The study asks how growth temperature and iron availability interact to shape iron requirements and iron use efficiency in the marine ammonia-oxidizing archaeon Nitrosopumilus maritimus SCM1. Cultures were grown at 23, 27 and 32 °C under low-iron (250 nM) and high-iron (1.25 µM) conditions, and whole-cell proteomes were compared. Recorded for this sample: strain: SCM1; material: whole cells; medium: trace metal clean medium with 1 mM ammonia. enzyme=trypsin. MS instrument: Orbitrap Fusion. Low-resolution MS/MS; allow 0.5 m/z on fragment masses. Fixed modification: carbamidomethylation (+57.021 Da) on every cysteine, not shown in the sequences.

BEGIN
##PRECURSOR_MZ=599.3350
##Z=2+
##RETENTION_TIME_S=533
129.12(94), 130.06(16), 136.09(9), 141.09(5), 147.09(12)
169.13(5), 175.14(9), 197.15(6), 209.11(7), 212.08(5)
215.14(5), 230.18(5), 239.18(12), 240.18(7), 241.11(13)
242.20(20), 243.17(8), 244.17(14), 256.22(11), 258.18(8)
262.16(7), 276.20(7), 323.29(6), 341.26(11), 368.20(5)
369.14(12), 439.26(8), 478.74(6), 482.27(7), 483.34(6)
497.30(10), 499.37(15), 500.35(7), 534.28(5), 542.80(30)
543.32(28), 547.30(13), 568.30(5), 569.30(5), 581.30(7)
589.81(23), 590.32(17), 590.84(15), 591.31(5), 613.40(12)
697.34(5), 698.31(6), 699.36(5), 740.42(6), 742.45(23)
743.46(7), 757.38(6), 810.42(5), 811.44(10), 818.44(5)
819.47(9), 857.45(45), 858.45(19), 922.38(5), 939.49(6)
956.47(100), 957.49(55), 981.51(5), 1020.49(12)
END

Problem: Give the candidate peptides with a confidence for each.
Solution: IKVDENPNIR
Conf.: 99%

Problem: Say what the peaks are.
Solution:
y1 175.14
b2 242.20
b3-H2O 323.29
b3 341.26
b4-NH3 439.26
y8²⁺ 478.74
y4-NH3 482.27
y4 499.37
y9²⁺ 542.80
b5-NH3 568.30
parent-H2O²⁺ 590.32
y5 613.40
b6 699.36
y6 742.45
y6 isotope 743.46
y7 857.45
y7 isotope 858.45
y8-NH3 939.49
y8 956.47
y8 isotope 957.49

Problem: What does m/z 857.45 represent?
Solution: At m/z 857.45: y7, corresponding to the last 7 residues (DENPNIR), charge 1+.

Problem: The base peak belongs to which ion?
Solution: At m/z 956.47 the ion is y8, which denotes the last 8 residues (VDENPNIR), charge 1+.

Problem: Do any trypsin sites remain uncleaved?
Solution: Yes: after K2 (1 in all).

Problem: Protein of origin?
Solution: Nitroreductase (Nmar_1357, A9A2L4), residues 18 to 27.